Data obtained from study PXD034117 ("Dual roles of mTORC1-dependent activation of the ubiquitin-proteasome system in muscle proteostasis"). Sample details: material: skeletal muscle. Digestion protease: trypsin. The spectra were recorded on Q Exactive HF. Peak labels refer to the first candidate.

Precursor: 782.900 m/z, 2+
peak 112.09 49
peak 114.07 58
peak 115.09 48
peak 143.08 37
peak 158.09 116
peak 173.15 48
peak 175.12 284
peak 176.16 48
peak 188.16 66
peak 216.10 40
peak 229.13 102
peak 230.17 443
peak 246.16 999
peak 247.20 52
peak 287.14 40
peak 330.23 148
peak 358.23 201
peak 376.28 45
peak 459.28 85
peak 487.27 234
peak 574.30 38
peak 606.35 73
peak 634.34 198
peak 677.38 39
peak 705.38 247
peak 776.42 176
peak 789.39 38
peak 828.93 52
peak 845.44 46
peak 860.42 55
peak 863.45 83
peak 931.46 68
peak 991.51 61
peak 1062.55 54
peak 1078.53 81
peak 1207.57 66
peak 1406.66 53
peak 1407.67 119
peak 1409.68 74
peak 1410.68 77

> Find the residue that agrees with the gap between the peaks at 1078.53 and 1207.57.
The difference is 129.04, which corresponds to glutamate (E), residue mass 129.04.

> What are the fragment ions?
imm. R-NH3 = 112.09, int(AA-CO) = 115.09, int(AA) = 143.08, y1-NH3 = 158.09, y1 = 175.12, int(SQ) = 216.10, y2-NH3 = 229.13, intact tag = 230.17, y2 = 246.16, int(ASQ) = 287.14, a1 = 330.23, b1 = 358.23, a2 = 459.28, b2 = 487.27, y6 = 574.30, a3 = 606.35, b3 = 634.34, a4 = 677.38, b4 = 705.38, b5 = 776.42, y8 = 789.39, b6-H2O = 845.44, y9 = 860.42, b6 = 863.45, y10 = 931.46, b7 = 991.51, b8 = 1062.55, y11 = 1078.53, y12 = 1207.57

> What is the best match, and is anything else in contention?
(tmt)-QEFAASQAAADAR
How sure: 99%